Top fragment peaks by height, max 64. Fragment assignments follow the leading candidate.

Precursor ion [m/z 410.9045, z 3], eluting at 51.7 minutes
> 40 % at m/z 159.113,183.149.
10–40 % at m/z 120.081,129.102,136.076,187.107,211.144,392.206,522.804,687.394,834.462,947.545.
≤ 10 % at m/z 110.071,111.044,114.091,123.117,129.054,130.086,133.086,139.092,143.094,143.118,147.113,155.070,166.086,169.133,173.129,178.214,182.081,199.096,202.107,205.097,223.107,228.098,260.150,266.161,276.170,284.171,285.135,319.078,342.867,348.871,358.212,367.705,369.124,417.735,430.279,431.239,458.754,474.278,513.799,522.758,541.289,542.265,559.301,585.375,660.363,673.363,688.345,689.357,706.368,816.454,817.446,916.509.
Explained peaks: 147.113 [y1 +K], 284.171 [y2 +H], 431.239 [y3 +F], 559.301 [y4 +Q], 687.394 [y5 +K], 834.462 [y6 +F], 417.735 [y6++], 522.804 [y8++ +PI], 348.871 [y8+++], 187.107 [b2 +SV], 947.545 [b8], 474.278 [b8++], 129.102 [y1-H2O], 130.086 [y1-NH3], 266.161 [y2-H2O], 541.289 [y4-H2O], 542.265 [y4-NH3], 817.446 [y6-NH3], 159.113 [a2], 183.149 [internal PI-CO], 211.144 [internal PI], 276.170 [internal FK], 285.135 [internal FH], 358.212 [internal PIF], 110.071 [H immonium], 120.081 [F immonium]
Likeliest peptide: SVPIFKQFHK (0.99)
Modifications: none
Formula: C60H91N15O13
Calculated mass: 1229.6921 Da
Precursor mass error: -0.3 ppm
Matched intensity: 66%
Taxon: Homo sapiens
Precursor neutral mass: 1229.692 Da
Residues whose order the peaks leave open: S1-V2, P3-I4

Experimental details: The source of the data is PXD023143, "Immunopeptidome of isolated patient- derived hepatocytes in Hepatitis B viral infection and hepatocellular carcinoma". The sample was prepared from Homo sapiens. HLA-I immunoprecipitation from isolated hepatocytes; peptides eluted with 0.15% TFA, 10 kDa filtered, C18/HLB desalted; nanoLC (50 cm C18, 2 h gradient) on Orbitrap Fusion Lumos, positive mode, DDA with HCD fragmentation. The sample: extract: HLA-I bound peptides (immunoprecipitation). Note that the peptides were measured with no protease digestion. Fragmentation was carried out by HCD, with Orbitrap Fusion Lumos as the instrument.